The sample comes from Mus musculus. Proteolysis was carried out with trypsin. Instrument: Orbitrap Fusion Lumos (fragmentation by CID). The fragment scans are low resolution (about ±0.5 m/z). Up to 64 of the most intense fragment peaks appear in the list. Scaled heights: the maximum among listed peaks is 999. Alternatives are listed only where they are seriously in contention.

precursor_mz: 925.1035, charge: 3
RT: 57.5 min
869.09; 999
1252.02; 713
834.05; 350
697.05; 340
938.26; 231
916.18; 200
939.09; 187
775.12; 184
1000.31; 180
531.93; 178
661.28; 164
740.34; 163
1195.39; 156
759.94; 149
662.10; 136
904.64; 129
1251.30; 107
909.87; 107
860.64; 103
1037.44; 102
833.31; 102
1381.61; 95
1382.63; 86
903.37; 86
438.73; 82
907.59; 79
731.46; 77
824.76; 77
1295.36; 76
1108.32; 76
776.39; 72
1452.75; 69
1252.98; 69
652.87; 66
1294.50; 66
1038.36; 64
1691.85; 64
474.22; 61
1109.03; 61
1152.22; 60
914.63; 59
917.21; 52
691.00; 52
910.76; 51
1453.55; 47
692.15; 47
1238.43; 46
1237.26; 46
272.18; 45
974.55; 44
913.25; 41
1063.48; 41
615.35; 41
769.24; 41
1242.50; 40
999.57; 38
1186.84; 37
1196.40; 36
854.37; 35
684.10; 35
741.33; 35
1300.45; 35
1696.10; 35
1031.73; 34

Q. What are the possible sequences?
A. (tmt)-PMPHLAADMQASGEAVYC(cam)DDIPR
Posterior probability: 99%

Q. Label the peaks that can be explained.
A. y2 272.18, b6 2+ 438.73, b7 2+ 474.22, b8 2+ 531.93, y5 615.35, b10 2+ 661.28, b11 2+ 697.05, b12-H2O 2+ 731.46, b12 2+ or y20 3+ 740.34, b13-H2O 2+ 759.94, y6 775.12, b14 2+ 833.31, b15 2+ 869.09, b16-NH3 2+ or b16-H2O 2+ 909.87, y7 938.26, b17 2+ 1000.31, y8 1037.44, y8 13C 1038.36, y9 1108.32, b20 2+ 1195.39, b21-H2O 2+ 1242.50, b21 2+ 1252.02, y11 1294.50, y12 1381.61, y12 13C 1382.63, y13 1452.75, y13 13C 1453.55

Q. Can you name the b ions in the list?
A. b6, b7, b8, b10, b11, b14, b15, b17, b20 and b21.

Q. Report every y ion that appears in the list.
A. y2, y5, y6, y7, y8, y9, y11, y12 and y13.